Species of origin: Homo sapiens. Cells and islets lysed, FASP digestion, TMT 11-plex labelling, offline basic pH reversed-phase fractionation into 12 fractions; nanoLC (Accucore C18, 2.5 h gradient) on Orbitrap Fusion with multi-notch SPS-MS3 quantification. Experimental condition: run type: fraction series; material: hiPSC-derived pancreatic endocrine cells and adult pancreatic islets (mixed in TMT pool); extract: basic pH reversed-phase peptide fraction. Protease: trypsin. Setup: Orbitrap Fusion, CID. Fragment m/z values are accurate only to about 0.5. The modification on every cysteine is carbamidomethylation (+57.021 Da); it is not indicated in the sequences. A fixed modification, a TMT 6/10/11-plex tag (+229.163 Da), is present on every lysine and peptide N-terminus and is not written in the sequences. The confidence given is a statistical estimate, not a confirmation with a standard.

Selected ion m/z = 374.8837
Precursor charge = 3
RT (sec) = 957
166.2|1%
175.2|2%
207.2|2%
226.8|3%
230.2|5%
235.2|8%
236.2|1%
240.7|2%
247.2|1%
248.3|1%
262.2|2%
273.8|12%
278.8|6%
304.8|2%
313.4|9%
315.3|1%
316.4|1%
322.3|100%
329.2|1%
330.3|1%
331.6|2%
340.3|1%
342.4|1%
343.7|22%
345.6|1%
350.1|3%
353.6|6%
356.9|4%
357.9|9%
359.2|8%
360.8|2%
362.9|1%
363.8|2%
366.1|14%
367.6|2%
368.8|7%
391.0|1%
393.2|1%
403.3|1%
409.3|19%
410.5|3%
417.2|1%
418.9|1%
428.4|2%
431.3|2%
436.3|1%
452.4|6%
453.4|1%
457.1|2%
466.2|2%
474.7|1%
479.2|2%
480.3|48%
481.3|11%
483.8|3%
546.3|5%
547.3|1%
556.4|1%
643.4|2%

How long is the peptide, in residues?
7 residues long.

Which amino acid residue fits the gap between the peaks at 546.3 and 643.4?
Subtraction gives 97.1, which matches the residue mass of proline (P) (97.1).

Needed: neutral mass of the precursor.
With 1.00728 as the proton mass, (m/z − 1.00728) × 3 = 1121.629 Da.

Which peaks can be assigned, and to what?
262.2 y2 +SR; 409.3 y3 +F; 546.3 y4 +H; 273.8 y4 2+; 643.4 y5 +P; 322.3 y5 2+; 480.3 b2 +LH; 357.9 b4 2+ +PH; 313.4 y5-H2O 2+; 452.4 a2; 481.3 b2 isotope; 547.3 y4 isotope

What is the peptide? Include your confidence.
LHPHFSR - 0.99

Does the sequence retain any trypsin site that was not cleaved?
Zero.

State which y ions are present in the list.
y2, y3, y4 and y5.

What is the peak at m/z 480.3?
At m/z 480.3 the ion is b2, which denotes the first 2 residues (LH), charge 1+.